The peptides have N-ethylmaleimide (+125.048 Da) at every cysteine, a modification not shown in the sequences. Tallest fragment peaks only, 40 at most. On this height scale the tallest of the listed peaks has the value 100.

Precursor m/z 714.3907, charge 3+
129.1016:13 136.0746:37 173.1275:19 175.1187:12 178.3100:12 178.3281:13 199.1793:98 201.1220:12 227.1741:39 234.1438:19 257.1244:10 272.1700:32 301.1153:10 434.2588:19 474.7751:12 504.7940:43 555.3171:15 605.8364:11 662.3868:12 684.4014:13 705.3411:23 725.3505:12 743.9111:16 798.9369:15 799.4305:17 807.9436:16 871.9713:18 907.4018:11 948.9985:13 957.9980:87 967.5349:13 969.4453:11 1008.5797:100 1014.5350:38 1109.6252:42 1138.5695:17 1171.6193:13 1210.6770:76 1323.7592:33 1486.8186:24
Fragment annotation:
y_2	234.1438
y_4	434.2588
y_6	684.4014
y_9	1008.5797
y_9++	504.7940
y_10	1109.6252
y_10++	555.3171
y_11	1210.6770
y_11++	605.8364
y_12	1323.7592
y_12++	662.3868
y_13	1486.8186
y_13++	743.9111
y_14++	807.9436
y_16++	871.9713
y_18++	957.9980
y_19++	1014.5350
b_2	227.1741
y_1-H2O	129.1016
y_14-H2O++	798.9369
y_14-NH3++	799.4305
y_18-H2O++	948.9985
a_2	199.1793
internal TV-CO	173.1275
internal TV	201.1220
internal GAQ	257.1244
internal GDGA	301.1153
immonium Y	136.0746
Suggested sequence: LLGDGAQYLTTPNLHITVSK
ID confidence: very strong
Monoisotopic mass: 2140.1528 Da | Mass error: -1.2 ppm | Intensity explained: 83% | Bond coverage: 12 of 19 | Residues the ladder does not order: G3-D4, G5-A6, P12-L14, H15-I16, T17-V18, S19-K20

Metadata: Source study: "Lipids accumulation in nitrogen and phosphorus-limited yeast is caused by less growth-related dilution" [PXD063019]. Organisms in this study: Yarrowia lipolytica and Rhodotorula toruloides. The sample: strain: IFO0880; material: cells; method: label-free data-dependent acquisition, Orbitrap Fusion Lumos. The protease used was trypsin. Precursor fragmentation: HCD.